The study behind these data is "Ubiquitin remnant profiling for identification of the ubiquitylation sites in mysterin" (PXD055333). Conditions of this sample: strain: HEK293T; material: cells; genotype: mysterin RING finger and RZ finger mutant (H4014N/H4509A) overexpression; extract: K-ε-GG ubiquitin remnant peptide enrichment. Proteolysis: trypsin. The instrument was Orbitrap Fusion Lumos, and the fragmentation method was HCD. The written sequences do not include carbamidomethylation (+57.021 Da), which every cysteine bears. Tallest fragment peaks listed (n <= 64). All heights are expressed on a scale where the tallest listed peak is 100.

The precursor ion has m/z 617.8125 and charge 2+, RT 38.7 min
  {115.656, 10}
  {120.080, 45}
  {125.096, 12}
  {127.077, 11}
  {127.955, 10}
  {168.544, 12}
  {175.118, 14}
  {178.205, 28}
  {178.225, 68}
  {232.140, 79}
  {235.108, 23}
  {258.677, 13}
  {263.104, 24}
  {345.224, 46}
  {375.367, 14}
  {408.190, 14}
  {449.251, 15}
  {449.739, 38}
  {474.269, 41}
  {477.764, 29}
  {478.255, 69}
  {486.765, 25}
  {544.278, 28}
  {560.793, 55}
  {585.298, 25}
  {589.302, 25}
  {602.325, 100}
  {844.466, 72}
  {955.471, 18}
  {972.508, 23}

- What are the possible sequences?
  FDQK[GG]QELGR (prob. 99%)

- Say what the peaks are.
  imm(F) at 120.080, y1 at 175.118, y2 at 232.140, a2 at 235.108, b2 at 263.104, y3 at 345.224, y4 at 474.269, y7-H2O++ at 477.764, y7-NH3++ at 478.255, y7++ at 486.765, y8++ at 544.278, y5-NH3 at 585.298, y5 at 602.325, y6 at 844.466

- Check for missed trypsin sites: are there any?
  No, none.

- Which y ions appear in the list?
  y1, y2, y3, y4, y5, y6, y7 and y8.

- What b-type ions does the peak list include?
  b2.

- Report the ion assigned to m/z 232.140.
  m/z 232.140 represents y2, namely the last 2 residues (GR), charge 1+.